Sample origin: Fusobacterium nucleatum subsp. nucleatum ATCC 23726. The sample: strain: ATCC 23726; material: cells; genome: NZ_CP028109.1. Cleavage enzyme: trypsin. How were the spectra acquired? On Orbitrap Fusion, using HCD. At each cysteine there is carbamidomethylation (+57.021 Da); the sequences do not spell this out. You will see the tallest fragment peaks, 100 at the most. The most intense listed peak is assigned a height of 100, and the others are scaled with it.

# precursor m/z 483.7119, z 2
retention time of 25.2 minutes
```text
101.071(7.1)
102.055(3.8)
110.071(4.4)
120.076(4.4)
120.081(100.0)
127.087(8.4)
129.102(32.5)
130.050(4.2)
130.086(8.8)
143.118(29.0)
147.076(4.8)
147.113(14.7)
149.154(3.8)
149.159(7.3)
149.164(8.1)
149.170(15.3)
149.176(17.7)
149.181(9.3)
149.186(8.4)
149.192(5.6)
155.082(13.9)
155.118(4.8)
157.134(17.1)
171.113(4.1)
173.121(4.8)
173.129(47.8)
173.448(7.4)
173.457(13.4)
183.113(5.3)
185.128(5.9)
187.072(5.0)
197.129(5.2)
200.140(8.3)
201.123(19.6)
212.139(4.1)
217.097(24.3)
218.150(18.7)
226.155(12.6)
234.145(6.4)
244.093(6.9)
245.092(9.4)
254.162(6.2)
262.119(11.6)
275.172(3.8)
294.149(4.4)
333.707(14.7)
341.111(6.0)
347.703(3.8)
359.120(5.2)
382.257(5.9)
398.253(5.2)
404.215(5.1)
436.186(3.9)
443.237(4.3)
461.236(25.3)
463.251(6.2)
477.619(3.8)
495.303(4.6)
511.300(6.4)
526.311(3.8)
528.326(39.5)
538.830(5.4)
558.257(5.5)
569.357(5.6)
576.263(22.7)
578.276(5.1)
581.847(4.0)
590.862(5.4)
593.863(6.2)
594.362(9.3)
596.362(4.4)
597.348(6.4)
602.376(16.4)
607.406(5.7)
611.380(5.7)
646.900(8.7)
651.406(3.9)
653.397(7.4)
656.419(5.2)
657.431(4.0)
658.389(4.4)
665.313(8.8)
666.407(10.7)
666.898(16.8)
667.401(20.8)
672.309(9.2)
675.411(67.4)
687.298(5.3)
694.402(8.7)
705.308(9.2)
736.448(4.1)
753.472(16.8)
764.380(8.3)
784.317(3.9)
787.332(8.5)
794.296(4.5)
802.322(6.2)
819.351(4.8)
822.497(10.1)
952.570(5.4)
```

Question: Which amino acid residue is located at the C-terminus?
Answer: It is lysine (K).

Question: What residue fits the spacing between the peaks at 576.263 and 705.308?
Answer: The spacing of 129.045 matches glutamate (E), whose residue mass is 129.043.

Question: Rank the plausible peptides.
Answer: FNEN(+0.98)GGEAK - 99%

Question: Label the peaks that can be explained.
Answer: Imm-E (102.055), Imm-F (120.081), y1-H2O (129.102), y1-NH3 (130.086), y1 (147.113), y2-H2O (200.140), y2-NH3 (201.123), y2 (218.150), internal GGE (244.093), b2-NH3 (245.092), b2 (262.119), internal NEN(+0.98)-H2O (341.111), internal NEN(+0.98) (359.120), y4 (404.215), y5 (461.236), y6-H2O (558.257), y6 (576.263), y7-H2O (687.298), y7 (705.308), y8-NH3 (802.322), y8 (819.351)